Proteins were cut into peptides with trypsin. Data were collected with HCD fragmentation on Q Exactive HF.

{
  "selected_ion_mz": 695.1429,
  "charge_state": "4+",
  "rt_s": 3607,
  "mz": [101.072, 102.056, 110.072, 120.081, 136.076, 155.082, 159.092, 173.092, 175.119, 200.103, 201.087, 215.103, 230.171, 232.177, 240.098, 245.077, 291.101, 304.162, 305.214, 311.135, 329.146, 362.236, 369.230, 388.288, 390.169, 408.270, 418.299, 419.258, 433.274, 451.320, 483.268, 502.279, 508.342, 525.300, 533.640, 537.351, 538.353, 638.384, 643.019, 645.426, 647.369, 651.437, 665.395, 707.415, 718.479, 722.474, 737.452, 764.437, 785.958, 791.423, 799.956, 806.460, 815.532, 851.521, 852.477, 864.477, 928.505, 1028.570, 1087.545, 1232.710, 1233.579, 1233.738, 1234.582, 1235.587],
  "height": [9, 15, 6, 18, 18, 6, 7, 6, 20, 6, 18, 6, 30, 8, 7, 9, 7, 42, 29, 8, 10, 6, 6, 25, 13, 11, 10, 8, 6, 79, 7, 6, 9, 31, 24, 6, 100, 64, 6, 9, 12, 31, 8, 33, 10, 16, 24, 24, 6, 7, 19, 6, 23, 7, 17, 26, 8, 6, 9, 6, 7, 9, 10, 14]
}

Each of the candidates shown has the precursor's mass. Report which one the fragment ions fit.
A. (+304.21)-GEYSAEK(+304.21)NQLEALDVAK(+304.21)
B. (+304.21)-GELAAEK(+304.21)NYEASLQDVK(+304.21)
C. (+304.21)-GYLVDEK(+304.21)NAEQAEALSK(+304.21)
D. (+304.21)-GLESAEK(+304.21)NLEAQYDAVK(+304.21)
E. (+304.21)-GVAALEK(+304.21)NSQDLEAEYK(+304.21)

C, that is, (+304.21)-GYLVDEK(+304.21)NAEQAEALSK(+304.21). The b and y ions that match come to 2 for A, 2 for B, 15 for C, 2 for D and 2 for E.

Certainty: near certain
Explained peaks: 538.353 y2, 451.320 y1, 638.384 b3, 707.415 b7^2+, 525.300 b2, 651.437 y3, 305.214 whole tag, 864.477 b10^2+, 737.452 b4, 764.437 b8^2+, 799.956 b9^2+, 201.087 internal AE, 136.076 imm Y, 852.477 b5, 722.474 y4, 102.056 imm E, 329.146 internal AEQ, 245.077 internal DE, 101.072 imm Q, 928.505 b11^2+, 311.135 internal AEQ-18, 851.521 y5, 791.423 internal DEK(+304.21)N, 173.092 internal AE-28, 215.103 internal VD, 362.236 b1, 200.103 internal QA